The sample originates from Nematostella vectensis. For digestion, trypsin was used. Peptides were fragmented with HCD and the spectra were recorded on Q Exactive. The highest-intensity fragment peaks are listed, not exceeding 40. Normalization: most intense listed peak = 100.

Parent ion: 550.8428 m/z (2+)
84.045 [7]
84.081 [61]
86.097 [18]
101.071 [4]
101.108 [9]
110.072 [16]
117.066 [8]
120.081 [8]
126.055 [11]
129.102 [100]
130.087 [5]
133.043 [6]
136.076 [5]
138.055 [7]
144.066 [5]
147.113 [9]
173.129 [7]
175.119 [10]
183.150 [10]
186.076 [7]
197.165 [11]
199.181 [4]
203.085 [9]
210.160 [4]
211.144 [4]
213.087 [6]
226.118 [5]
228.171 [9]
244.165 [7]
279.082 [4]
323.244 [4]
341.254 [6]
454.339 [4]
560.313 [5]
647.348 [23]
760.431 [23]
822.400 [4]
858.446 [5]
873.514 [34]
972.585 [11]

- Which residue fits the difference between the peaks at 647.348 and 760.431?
  The residue matching the gap of 113.083 is leucine or isoleucine (L/I), residue mass 113.084.

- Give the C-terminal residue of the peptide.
  R, arginine.

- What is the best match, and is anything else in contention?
  #1 KVIISSVAQR 0.99

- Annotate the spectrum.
  84.045 = imm Q-NH3, 84.081 = imm K-NH3, 86.097 = imm L/I, 101.071 = imm Q, 101.108 = a(1), 175.119 = y(1), 210.160 = b(2)-H2O, 211.144 = b(2)-NH3, 228.171 = b(2), 323.244 = b(3)-H2O, 341.254 = b(3), 454.339 = b(4), 560.313 = y(5), 647.348 = y(6), 760.431 = y(7), 873.514 = y(8), 972.585 = y(9)

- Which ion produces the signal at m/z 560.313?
  At m/z 560.313 the ion is y(5), which denotes the last 5 residues (SVAQR), charge 1+.

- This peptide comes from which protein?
  Eukaryotic translation initiation factor 3 subunit M (v1g192238, A7SPX9), residues 333 to 342.

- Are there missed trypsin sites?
  1; cleavage was missed after K1.

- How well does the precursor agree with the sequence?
  m/z calculated: 550.8429. Resulting error: -0.3 ppm.